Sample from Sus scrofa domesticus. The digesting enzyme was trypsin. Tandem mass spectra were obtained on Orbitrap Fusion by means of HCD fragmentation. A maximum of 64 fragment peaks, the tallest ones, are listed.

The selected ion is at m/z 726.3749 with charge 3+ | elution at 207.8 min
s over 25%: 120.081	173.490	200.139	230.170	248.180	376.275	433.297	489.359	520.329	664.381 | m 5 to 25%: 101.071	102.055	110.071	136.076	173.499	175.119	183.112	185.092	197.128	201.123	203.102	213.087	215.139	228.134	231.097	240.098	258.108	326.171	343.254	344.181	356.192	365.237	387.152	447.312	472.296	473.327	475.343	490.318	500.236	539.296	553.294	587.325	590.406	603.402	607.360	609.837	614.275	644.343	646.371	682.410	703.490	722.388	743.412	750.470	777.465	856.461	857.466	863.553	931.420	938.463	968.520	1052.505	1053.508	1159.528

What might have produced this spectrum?
NLQEEISDLTEQLGSSGK[+229.1629]
P(correct): 0.99

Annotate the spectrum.
101.071 = immonium Q | 102.055 = immonium E | 200.139 = a2 | 228.134 = b2 | 230.170 = tag ion | 326.171 = int LTE-H2O | 344.181 = int LTE | 356.192 = b3 | 376.275 = y1 | 387.152 = int QEE | 433.297 = y2 | 500.236 = int LQEE | 520.329 = y3 | 607.360 = y4 | 614.275 = b5 | 646.371 = y5-H2O | 664.381 = y5 | 777.465 = y6

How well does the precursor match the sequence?
The expected m/z is 726.3760, making the error -1.5 ppm.

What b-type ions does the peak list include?
b2, b3 and b5.

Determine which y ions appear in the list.
y1, y2, y3, y4, y5 and y6.